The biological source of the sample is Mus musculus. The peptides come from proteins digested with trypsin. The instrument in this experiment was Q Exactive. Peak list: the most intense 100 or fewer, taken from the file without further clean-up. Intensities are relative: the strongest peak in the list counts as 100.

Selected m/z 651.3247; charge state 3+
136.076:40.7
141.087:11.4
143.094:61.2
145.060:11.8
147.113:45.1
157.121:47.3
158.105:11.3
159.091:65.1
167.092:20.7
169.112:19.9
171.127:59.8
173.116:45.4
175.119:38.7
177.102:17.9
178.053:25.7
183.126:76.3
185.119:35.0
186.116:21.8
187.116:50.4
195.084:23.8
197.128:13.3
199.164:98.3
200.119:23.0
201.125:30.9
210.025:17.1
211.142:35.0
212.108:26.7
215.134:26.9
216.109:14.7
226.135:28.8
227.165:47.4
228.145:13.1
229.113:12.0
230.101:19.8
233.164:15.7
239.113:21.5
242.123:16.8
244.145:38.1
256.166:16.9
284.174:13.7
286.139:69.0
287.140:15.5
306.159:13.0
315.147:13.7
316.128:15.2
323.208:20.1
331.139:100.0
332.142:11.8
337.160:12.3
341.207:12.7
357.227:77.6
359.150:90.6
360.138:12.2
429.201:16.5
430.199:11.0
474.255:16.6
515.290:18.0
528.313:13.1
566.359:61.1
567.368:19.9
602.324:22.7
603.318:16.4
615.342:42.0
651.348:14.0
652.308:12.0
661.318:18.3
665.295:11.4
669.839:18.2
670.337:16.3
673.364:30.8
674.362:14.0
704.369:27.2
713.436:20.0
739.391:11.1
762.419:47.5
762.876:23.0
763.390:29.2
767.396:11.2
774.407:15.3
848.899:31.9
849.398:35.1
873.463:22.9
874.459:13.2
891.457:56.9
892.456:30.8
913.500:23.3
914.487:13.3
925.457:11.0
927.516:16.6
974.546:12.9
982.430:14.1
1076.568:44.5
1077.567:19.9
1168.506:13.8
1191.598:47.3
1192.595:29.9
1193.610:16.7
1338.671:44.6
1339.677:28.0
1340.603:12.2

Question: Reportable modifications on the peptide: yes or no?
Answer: Yes. Modification entry: carbamidomethylation on D4.

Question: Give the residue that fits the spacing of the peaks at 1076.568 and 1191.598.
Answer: With a residue mass of 115.027, aspartate (D) matches the gap of 115.030.

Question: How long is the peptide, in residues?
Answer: 17 residues.

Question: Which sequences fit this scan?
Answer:
1. AAID[Carbamidomethyl]WFDGKEFSGNPIK [probable, 90%]

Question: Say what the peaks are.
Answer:
y1 +K: 147.11
y5: 528.31
y6 +S: 615.34
y7 +F: 762.42
y8 +E: 891.46
y10 +GK: 1076.57
y11 +D: 1191.60
y12 +F: 1338.67
y12^2+: 669.84
y13^2+ +W: 762.88
y14^2+ +D[Carbamidomethyl]: 848.90
b3 +AAI: 256.17
y12-17^2+: 661.32
imm. W: 159.09
y12^2+ iso1: 670.34
y14^2+ iso1: 849.40
y8 iso1: 892.46
y10 iso1: 1077.57
y11 iso1: 1192.60
y12 iso1: 1339.68

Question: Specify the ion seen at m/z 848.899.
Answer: Identity of m/z 848.899: y14^2+ - the last 14 residues (DWFDGKEFSGNPIK), charge 2+.